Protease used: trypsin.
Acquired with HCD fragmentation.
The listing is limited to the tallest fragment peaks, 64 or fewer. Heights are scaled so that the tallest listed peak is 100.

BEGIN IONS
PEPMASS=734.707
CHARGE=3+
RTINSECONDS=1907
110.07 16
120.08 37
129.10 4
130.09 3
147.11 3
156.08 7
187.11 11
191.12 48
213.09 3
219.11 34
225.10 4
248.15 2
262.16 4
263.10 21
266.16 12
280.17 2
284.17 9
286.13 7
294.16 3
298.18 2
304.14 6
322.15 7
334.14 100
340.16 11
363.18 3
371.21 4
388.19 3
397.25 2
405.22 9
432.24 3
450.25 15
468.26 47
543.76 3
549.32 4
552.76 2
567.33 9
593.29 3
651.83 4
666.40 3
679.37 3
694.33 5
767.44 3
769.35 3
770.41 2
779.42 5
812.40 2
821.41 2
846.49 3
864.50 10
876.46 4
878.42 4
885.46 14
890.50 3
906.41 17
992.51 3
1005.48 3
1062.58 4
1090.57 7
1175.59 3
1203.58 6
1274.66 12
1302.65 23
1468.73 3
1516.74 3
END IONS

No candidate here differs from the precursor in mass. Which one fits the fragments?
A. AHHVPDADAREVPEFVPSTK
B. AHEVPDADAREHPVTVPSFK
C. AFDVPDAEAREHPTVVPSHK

Selected: C, AFDVPDAEAREHPTVVPSHK. Compare the matched b and y ions: 3 for A, 3 for B and 14 for C.

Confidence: 99%
Annotation: Imm-H = 110.07, Imm-F = 120.08, y_1-H2O = 129.10, y_1-NH3 = 130.09, y_1 = 147.11, a_2 = 191.12, PD internal = 213.09, b_2 = 219.11, SH internal = 225.10, FD internal = 263.10, y_2-H2O = 266.16, PTV-H2O internal = 280.17, y_2 = 284.17, PTV internal = 298.18, PSH-H2O internal = 304.14, PSH internal = 322.15, b_3 = 334.14, y_3 = 371.21, PTVV internal = 397.25, y_4-H2O = 450.25, y_4 = 468.26, y_5-H2O = 549.32, y_5 = 567.33, y_6 = 666.40, y_12^2+ = 679.37, y_7 = 767.44, y_14-H2O^2+ = 770.41, y_14^2+ = 779.42, y_8-H2O = 846.49, y_8 = 864.50, y_16-H2O^2+ = 876.46, y_16^2+ = 885.46, y_18^2+ = 992.51